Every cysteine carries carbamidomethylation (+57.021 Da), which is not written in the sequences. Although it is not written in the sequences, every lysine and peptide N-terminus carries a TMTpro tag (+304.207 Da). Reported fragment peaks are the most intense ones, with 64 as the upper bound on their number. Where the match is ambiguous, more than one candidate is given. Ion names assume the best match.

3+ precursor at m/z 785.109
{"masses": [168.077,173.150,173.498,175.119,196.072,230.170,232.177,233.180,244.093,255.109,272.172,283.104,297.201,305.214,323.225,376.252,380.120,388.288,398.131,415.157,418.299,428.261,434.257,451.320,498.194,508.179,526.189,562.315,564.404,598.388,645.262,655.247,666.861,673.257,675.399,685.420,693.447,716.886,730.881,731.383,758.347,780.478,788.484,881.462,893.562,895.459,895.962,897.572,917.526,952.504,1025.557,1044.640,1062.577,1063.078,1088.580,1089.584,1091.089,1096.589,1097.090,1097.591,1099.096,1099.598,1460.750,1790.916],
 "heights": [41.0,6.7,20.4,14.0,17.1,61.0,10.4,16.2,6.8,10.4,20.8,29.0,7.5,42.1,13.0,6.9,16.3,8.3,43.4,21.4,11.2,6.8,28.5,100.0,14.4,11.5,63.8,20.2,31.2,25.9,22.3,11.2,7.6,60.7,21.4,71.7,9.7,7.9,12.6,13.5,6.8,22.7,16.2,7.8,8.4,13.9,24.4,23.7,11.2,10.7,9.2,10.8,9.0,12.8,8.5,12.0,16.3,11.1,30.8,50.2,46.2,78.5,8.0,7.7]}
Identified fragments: y1 at 451.320; y2 at 564.404; y3 at 693.447; y4 at 780.478; y5 at 893.562; b1 at 434.257; b2 at 562.315; b3 at 675.399; b4 at 788.484; b5 at 917.526; b9 at 1460.750; b9 2+ at 730.881; b12 2+ at 895.459; whole tag at 305.214; b9 2+ isotope at 731.383; b12 2+ isotope at 895.962
Possible sequences:
#1 EQLLEREEEISELK: near certain
Theoretical neutral mass: 2352.3034 Da
Matched intensity: 27%
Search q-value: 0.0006
Organism: Rattus norvegicus
Observed mass: 2352.305 Da
Residues whose order the peaks leave open: R6-E9

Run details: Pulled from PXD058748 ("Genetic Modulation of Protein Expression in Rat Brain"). The sample material stems from Rattus norvegicus. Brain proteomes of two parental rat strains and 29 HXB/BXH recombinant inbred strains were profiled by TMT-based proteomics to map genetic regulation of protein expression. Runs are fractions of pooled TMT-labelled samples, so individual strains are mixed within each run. Sample conditions: material: whole brain. The protease here was trypsin. Mass spectrometer: Orbitrap Fusion. Fragmentation method: HCD.